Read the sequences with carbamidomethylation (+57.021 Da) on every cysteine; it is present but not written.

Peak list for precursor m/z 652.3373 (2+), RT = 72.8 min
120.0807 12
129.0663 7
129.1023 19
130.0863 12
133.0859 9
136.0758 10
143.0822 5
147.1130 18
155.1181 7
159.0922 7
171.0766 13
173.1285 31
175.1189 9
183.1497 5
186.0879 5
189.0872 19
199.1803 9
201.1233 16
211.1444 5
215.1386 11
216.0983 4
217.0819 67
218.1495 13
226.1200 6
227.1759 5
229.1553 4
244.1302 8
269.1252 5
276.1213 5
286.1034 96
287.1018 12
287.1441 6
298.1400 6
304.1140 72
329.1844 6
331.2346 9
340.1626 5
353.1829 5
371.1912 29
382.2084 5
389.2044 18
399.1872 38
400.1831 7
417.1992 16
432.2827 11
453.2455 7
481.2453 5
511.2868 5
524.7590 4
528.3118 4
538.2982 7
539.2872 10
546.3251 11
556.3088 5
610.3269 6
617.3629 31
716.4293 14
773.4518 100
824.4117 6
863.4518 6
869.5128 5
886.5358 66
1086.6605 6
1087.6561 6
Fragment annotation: 147.1130 y1 +K | 824.4117 y8 | 481.2453 y9++ +H | 524.7590 y10++ +S | 143.0822 b1 +(carb)-V | 129.1023 y1-H2O | 130.0863 y1-NH3 | 229.1553 y2-NH3 | 120.0807 Imm-F
Candidates:
1) (carb)-VLSHAFSDSAVK - 0.35
2) something unlisted - 0.65
Observed mass: 1302.660 Da

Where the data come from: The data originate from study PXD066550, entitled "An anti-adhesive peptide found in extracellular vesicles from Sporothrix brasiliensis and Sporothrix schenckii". The biological source of the sample is Sporothrix sp. Proteins were subjected to digestion with trypsin. The instrument in this experiment was Orbitrap Exploris 480; ions were fragmented by HCD.